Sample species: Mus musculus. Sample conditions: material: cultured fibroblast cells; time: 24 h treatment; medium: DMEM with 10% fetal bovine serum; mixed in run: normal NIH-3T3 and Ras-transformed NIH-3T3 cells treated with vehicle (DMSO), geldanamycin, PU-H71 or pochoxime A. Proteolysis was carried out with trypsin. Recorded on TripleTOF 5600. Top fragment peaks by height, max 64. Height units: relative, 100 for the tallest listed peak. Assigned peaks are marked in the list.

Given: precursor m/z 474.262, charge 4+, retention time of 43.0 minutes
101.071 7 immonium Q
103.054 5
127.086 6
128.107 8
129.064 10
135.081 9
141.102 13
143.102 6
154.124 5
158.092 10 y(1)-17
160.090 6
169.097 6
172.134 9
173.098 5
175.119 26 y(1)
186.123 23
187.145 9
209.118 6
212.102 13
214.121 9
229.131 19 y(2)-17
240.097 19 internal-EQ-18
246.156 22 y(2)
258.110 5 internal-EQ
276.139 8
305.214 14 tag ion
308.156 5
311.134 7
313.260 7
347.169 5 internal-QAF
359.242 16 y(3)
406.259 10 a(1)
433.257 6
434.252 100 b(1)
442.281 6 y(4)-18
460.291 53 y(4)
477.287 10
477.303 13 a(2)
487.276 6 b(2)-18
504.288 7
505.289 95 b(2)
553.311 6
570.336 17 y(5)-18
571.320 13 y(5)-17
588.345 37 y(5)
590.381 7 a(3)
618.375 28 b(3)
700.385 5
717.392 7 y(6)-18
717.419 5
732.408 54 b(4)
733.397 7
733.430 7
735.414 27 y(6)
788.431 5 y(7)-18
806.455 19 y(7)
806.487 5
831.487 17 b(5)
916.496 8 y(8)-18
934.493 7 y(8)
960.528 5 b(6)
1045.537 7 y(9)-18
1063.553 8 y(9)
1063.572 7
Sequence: [iTRAQ8plex]-EAINVEQAFQTIAR
Confidence in the match: 99%
Also possible: none found
Formula: C76[13C]7H136N23[15N]O26
Cleavages seen: 13 of 13
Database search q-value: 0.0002
Protein: Ras-related protein Rab-7a (Rab7a, P51150)
Residues: 158-171
Order not fixed by the main ion series: none